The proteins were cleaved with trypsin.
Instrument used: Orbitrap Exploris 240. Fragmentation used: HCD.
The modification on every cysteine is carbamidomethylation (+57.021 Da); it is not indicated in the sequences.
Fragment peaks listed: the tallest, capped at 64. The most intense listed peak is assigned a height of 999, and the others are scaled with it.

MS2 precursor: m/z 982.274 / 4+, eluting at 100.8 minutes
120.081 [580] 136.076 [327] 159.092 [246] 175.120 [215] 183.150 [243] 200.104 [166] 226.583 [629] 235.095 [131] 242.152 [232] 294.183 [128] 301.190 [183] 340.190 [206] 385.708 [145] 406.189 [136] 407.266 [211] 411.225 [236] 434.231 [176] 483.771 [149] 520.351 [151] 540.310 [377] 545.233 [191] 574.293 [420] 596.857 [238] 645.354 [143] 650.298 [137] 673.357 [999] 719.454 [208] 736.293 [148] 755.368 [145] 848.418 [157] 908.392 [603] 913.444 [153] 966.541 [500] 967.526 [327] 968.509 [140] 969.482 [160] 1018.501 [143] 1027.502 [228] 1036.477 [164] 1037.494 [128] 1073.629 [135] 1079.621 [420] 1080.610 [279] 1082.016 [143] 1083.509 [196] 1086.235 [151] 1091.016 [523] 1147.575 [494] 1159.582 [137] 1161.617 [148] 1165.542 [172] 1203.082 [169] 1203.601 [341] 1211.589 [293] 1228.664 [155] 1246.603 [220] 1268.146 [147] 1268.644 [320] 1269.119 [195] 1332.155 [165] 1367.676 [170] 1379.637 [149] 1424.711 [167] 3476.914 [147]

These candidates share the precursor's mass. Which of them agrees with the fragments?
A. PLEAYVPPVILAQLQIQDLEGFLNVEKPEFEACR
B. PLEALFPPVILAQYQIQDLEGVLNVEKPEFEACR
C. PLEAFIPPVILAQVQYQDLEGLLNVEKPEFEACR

PLEAYVPPVILAQLQIQDLEGFLNVEKPEFEACR (A).

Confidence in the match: high
Peak assignments: imm F = 120.081; imm Y = 136.076; y1 = 175.120; a2 = 183.150; int(AQ) = 200.104; int(QL) = 242.152; int(VPP) = 294.183; b3 = 340.190; y3 = 406.189; int(PPVI) = 407.266; b4 = 411.225; int(PPVIL) = 520.351; b5 = 574.293; b6 = 673.357; y14^2 = 848.418; y7 = 908.392; b9 = 966.541; y16^2 = 969.482; y8 = 1036.477; b10 = 1079.621; y18-H2O^2 = 1082.016; y18^2 = 1091.016; y19^2 = 1147.575; y9 = 1165.542; y20-NH3^2 = 1203.082; y20^2 = 1211.589; y10-H2O = 1246.603; y21^2 = 1268.146; y21^2+i = 1268.644; y22^2 = 1332.155; y23^2 = 1367.676